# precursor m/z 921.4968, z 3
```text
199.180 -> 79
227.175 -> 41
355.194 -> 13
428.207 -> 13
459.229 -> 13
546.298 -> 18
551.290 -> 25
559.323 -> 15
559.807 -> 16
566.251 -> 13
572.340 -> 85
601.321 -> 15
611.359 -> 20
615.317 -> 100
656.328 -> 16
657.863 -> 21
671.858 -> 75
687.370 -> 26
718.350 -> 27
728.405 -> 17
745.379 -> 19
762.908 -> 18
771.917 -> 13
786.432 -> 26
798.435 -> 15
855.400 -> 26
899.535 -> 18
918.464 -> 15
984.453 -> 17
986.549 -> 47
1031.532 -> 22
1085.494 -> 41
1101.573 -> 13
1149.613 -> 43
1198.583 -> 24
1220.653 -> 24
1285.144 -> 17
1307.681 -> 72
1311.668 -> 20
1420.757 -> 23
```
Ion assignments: 199.180 = int LI-CO | 227.175 = int LI | 459.229 = b8 2+ | 551.290 = b10 2+ | 566.251 = b5 | 572.340 = y5 | 615.317 = b11 2+ | 671.858 = b12 2+ | 687.370 = y6 | 728.405 = b13 2+ | 762.908 = b14-H2O 2+ | 771.917 = b14 2+ | 786.432 = y7 | 798.435 = b15-H2O 2+ | 899.535 = y8 | 986.549 = y9 | 1101.573 = b10 | 1149.613 = y10 | 1220.653 = y11 | 1307.681 = y12 | 1420.757 = y13
ID: (pyro)-QNPKDIHTLAQLISAYSLVDPEKAK, probability 99%
Monoisotopic mass: 2761.4650 Da
Bonds covered: 13 of 24
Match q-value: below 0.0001
From protein: Signal recognition particle subunit SRP72 (SRP72, O76094)
Protein's organism: Homo sapiens

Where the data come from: Species sampled: Homo sapiens. Sample details: strain: HEK293; material: cell lysate; extract: GFP-Trap affinity pull-down. Protease for the digest: trypsin. MS/MS on Q Exactive HF-X, fragmentation by HCD.